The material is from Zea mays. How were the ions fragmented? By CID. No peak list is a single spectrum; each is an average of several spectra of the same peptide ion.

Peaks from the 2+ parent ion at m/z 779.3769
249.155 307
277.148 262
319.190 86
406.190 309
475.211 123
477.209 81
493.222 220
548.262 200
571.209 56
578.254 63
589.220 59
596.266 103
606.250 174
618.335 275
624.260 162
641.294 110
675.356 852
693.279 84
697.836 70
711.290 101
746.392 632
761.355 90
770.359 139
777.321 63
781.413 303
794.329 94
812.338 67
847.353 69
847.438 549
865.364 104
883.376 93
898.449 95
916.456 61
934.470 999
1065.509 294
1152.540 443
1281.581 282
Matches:
1) YLESMSTAGPTTTAK, 99%
Molecular formula: C66H108N16O25S; Calculated monoisotopic mass: 1556.7392 Da; Explained intensity: 87%; Backbone bonds with an ion: 10 of 14
Assignments:
249.155 a2
277.148 b2
319.190 y3
406.190 b3
475.211 b4-H2O
493.222 b4
596.266 a5
606.250 b5-H2O
618.335 y6
624.260 b5
641.294 y13 2+
675.356 y7
693.279 b6-H2O
697.836 y14 2+
711.290 b6
746.392 y8
770.359 precursor-H2O 2+
794.329 b7-H2O
812.338 b7
847.438 y9
865.364 b8-H2O
883.376 b8
916.456 y10-H2O
934.470 y10
1065.509 y11
1152.540 y12
1281.581 y13